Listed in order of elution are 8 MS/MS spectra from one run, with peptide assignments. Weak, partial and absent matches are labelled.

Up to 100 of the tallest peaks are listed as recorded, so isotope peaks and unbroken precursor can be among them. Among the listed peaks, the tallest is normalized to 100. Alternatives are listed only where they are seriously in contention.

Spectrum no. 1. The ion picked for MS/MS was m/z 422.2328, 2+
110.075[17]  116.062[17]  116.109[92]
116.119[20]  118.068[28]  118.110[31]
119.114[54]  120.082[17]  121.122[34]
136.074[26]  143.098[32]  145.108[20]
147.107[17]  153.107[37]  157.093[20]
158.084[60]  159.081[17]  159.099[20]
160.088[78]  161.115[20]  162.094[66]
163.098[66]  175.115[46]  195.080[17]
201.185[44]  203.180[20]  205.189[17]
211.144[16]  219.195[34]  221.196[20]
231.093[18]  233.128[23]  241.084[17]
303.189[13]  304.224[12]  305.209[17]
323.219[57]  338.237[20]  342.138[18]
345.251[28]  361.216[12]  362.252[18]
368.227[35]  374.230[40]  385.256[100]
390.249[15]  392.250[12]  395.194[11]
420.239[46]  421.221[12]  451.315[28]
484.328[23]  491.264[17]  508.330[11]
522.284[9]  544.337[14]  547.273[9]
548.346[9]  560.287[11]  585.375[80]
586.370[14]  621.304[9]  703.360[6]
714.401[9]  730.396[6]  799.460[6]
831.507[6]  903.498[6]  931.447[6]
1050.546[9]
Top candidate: (+42.01)-STEVPLR, probability 55%
Assignments: reporter ion at 116.109; reporter ion at 116.119; reporter ion at 118.110; reporter ion at 119.114; reporter ion at 121.122; b2 at 231.093; y3-NH3 at 368.227; y3 at 385.256; y4 at 484.328; y6 at 714.401

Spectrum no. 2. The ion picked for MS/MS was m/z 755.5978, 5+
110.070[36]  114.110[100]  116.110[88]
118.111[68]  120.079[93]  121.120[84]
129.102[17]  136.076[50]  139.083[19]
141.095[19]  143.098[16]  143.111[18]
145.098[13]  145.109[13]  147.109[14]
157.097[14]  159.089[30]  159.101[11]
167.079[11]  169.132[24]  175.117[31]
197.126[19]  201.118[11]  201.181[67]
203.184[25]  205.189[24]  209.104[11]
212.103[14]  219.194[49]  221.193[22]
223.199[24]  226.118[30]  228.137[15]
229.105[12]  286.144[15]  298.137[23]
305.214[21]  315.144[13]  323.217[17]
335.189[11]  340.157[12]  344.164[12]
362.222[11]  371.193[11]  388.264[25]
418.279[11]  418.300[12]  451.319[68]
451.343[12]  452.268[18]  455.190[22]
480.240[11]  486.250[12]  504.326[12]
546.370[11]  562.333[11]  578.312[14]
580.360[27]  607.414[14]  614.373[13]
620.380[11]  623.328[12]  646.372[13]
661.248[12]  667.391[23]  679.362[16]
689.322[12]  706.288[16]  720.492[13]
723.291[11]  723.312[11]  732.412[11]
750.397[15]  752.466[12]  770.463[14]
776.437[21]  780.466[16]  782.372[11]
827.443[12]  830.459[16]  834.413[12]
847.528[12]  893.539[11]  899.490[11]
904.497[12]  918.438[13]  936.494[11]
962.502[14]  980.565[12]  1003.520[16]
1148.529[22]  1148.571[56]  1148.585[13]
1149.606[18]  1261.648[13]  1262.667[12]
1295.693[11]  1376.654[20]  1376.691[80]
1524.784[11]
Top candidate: (+304.21)-DRAEWADIDPVPQNDGPNPVVQIIYSEK(+304.21), probability 85%
Assignments: reporter ion at 114.110; reporter ion at 116.110; reporter ion at 118.111; reporter ion at 121.120; immonium Y at 136.076; immonium W at 159.089; intact tag at 305.214; y1 at 451.319; int(PQND) at 455.190; y2 at 580.360; y3 at 667.391; y4 at 830.459; b5 at 962.502; b7 at 1148.571; b8 at 1261.648; b9 at 1376.691

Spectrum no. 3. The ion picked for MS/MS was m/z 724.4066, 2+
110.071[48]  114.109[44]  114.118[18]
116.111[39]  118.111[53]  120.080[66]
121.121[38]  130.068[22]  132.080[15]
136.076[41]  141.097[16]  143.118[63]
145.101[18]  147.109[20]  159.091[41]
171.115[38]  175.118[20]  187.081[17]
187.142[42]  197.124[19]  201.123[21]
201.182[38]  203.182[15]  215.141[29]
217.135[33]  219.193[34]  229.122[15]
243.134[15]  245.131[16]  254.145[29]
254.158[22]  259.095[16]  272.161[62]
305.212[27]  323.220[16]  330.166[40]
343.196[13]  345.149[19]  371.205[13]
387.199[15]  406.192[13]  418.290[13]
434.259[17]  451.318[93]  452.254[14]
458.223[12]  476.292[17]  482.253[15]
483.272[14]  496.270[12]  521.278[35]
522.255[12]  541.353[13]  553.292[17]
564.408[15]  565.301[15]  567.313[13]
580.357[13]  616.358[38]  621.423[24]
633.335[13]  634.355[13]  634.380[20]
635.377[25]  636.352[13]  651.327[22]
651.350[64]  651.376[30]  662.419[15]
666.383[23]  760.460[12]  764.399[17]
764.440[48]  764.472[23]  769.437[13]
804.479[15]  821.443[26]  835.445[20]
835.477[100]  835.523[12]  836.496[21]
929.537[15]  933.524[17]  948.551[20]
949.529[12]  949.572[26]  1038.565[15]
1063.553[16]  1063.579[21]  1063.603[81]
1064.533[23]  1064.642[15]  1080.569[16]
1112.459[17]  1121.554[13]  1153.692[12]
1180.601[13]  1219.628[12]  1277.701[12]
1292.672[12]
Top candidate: unassigned

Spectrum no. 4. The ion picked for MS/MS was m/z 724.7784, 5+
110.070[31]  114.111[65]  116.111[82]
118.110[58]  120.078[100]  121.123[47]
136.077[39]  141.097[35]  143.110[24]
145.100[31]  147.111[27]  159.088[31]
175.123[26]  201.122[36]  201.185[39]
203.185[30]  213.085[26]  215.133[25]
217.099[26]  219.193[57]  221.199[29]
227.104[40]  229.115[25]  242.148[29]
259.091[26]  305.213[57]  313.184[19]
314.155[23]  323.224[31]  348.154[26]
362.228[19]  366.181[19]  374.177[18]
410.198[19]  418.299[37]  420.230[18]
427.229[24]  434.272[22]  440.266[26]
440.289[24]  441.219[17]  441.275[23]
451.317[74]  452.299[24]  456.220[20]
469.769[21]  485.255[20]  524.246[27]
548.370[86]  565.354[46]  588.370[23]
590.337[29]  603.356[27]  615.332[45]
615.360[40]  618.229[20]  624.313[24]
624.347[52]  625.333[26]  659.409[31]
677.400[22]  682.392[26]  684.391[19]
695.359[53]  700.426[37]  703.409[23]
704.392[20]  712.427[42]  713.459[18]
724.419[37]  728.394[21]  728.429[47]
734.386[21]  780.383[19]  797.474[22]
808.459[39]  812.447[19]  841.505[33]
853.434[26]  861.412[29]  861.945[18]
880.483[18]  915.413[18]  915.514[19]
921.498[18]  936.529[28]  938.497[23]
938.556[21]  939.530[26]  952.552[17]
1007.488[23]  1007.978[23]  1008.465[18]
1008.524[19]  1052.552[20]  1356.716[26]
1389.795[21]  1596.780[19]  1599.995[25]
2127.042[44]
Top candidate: (+304.21)-GFDALQYQEHLDYEIIQSLNPEFNK(+304.21), probability 90%
Assignments: immonium H at 110.070; reporter ion at 114.111; reporter ion at 116.111; reporter ion at 118.110; reporter ion at 121.123; immonium Y at 136.077; intact tag at 305.213; b1 at 362.228; y1 at 451.317; y5²⁺ at 469.769; y2 at 565.354; b4 at 695.359; y3 at 712.427; b5 at 808.459; b12²⁺ at 861.412; y5-NH3 at 921.498; b14²⁺ at 1007.488; y6 at 1052.552; b15 at 2127.042

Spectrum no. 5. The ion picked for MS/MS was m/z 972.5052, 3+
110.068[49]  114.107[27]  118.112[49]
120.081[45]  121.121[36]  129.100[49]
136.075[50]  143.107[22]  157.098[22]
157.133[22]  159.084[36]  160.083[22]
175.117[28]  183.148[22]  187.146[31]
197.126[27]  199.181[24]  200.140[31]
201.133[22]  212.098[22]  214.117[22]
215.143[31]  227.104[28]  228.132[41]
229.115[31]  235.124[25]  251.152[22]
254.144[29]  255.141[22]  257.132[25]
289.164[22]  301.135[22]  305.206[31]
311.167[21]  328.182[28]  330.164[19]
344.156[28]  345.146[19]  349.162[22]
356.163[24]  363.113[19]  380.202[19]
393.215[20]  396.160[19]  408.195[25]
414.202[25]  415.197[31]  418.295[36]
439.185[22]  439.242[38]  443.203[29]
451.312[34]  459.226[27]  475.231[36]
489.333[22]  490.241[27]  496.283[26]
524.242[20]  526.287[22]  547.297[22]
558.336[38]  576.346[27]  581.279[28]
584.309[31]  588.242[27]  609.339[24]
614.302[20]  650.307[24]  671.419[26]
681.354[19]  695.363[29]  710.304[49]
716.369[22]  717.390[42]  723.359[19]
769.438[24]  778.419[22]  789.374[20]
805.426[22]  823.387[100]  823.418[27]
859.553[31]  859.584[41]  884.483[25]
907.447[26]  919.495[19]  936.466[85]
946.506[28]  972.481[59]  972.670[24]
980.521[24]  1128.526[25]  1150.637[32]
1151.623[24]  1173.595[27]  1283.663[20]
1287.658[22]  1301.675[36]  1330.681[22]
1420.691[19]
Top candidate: no peptide assigned

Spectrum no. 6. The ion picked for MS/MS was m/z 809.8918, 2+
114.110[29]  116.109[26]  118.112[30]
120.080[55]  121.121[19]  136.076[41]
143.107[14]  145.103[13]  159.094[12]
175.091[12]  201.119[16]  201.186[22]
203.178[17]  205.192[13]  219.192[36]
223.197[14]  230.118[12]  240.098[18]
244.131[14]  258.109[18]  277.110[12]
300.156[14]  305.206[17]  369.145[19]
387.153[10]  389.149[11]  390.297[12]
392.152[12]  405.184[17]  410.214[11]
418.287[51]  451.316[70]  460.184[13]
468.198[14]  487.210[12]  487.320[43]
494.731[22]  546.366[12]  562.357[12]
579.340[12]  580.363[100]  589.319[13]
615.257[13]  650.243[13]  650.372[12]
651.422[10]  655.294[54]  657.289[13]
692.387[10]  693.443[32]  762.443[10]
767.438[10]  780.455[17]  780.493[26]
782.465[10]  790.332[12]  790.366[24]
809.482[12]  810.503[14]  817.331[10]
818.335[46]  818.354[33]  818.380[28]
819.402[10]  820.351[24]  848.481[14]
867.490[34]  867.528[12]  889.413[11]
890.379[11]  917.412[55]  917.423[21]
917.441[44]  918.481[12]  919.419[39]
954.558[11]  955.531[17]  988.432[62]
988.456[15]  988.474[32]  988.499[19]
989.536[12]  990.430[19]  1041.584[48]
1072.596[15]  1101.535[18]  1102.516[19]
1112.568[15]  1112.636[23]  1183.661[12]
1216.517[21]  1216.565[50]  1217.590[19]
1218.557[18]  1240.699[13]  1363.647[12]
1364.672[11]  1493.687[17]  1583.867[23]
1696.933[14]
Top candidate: unidentified

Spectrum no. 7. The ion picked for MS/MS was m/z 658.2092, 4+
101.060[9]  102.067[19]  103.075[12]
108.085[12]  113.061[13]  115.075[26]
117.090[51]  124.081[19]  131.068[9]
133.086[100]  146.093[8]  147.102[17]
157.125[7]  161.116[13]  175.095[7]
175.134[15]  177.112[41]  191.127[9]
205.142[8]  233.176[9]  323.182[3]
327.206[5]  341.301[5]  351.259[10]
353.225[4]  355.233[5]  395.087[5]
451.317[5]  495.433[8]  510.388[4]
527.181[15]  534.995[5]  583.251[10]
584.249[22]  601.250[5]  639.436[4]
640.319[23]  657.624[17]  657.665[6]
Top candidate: not identified

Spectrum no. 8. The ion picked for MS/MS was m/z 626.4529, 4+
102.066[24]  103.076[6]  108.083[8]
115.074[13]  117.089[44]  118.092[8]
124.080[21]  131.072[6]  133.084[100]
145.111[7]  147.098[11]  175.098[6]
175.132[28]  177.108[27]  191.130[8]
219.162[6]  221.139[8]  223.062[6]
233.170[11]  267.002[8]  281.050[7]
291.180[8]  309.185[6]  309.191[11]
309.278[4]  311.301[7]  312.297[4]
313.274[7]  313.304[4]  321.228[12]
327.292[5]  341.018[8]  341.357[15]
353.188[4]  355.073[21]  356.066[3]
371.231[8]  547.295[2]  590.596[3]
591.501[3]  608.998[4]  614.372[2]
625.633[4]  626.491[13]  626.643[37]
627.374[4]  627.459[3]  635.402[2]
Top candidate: unidentified

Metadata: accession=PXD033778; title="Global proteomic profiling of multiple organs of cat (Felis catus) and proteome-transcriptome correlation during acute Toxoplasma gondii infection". The biological material was derived from Felis catus. Recorded for this sample: time: 7 days post-infection. Digested with trypsin. Acquisition was done on TripleTOF 5600.